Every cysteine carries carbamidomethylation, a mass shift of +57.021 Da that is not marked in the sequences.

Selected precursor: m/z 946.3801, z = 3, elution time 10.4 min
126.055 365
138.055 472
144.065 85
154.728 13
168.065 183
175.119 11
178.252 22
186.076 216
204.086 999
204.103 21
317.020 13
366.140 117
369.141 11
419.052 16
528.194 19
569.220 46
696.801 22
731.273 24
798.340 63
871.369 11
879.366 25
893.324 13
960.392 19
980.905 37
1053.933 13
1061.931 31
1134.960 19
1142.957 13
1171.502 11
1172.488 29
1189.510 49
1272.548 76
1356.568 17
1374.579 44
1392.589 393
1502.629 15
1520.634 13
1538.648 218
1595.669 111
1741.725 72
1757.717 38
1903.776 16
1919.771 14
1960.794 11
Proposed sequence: unidentified

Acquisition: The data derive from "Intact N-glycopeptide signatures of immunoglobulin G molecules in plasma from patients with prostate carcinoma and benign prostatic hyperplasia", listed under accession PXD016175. Species of origin: Homo sapiens. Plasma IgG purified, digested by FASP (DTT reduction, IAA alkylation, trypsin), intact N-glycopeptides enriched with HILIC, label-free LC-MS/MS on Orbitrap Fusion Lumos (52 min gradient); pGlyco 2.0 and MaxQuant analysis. Conditions of this sample: material: blood plasma, purified IgG; clinical group: benign prostatic hyperplasia; extract: HILIC N-glycopeptide enrichment. The enzyme used for digestion was trypsin. For these measurements the instrument was Orbitrap Fusion Lumos and fragmentation was done by HCD.